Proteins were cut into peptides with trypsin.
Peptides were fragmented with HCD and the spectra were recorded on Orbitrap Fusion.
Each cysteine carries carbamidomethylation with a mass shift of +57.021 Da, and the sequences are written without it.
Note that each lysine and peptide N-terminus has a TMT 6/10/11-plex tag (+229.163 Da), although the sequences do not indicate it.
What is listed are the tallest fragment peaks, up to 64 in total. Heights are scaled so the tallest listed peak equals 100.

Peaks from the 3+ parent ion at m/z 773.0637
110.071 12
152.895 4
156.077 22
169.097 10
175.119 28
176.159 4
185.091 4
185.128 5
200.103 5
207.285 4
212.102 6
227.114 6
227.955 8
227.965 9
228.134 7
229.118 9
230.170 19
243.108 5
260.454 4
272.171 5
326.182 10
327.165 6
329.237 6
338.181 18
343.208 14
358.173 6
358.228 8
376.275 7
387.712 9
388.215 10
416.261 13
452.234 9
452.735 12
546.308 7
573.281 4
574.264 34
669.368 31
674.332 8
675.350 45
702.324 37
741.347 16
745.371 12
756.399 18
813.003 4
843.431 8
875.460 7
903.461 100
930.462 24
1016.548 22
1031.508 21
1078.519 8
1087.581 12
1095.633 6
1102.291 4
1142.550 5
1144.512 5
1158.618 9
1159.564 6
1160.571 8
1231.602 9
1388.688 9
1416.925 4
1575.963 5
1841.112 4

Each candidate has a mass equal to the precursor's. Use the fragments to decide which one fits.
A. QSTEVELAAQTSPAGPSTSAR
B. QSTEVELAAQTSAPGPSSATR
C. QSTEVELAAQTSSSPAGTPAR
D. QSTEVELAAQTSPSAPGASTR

QSTEVELAAQTSSSPAGTPAR (C). The number of matched b and y ions is 13 for A, 13 for B, 15 for C and 12 for D.

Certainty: 99%
Peak assignments: b6+ (903.461), b4+ (675.350), y7+ (669.368), y1+ (175.119), y10+ (930.462), b7+ (1016.548), y11+ (1031.508), intact tag (230.170), y8+ (756.399), y3+ (343.208), b8+ (1087.581), y3-NH3+ (326.182), int PA (169.097), b9+ (1158.618), int EV (229.118), y9+ (843.431), b1+ (358.228), a6+ (875.460), b3+ (546.308), y12+ (1159.564), int PAGT (327.165), int AQ (200.103), int LA (185.128), y12-NH3+ (1142.550), int SP (185.091)